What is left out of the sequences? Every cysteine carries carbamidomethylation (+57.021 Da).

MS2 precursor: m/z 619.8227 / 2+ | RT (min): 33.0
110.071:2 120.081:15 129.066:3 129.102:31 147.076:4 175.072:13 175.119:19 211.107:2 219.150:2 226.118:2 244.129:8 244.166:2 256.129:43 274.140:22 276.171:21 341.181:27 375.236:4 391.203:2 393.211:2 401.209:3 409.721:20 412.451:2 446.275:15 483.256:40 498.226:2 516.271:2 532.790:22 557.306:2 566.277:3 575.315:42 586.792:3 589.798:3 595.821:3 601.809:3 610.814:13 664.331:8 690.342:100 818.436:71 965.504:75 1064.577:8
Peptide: SSVFKDEATVR
Match confidence: near certain
Not ruled out: none found
PTMs: none; Calculated monoisotopic mass: 1237.6303 Da; From protein: Ran GTPase-activating protein 1 (RANGAP1, P46060); Organism: Homo sapiens; Measured neutral mass: 1237.631 Da; Order taken from the database: T9-V10
Fragment matches: 175.119 is y1, 375.236 is y3, 446.275 is y4, 575.315 is y5, 690.342 is y6, 818.436 is y7, 409.721 is y7(2+), 965.504 is y8, 483.256 is y8(2+), 1064.577 is y9, 532.790 is y9(2+), 175.072 is b2, 274.140 is b3, 664.331 is b6, 557.306 is y5-H2O, 401.209 is y7-NH3(2+), 256.129 is b3-H2O, 147.076 is a2, 610.814 is parent-H2O(2+), 244.129 is KD internal, 276.171 is FK internal, 120.081 is immonium F

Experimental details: The sample material stems from Homo sapiens. Spectra were acquired by HCD fragmentation.